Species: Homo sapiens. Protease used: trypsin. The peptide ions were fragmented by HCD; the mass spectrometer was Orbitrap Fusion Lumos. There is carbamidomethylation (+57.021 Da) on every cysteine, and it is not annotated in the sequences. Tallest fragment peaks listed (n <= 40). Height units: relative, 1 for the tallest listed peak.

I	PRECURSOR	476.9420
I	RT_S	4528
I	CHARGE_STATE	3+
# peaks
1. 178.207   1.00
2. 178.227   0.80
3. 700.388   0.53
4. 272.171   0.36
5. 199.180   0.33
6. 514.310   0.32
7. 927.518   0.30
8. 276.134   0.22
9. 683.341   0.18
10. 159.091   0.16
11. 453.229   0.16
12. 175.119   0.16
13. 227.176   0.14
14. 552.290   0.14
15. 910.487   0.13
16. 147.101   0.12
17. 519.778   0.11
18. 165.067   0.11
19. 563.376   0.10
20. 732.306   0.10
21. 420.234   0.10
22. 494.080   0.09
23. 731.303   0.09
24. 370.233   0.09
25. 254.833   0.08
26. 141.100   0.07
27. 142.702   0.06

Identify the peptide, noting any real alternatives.
LLFQNLWK[GG]PR 0.99

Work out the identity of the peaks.
159.091 -> immonium W, 175.119 -> y1, 199.180 -> a2, 227.176 -> b2, 272.171 -> y2, 276.134 -> int. FQ, 514.310 -> y3, 519.778 -> y7-NH3++, 700.388 -> y4, 910.487 -> y6-NH3, 927.518 -> y6

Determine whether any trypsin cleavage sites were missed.
The peptide contains none.

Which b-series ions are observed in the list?
b2.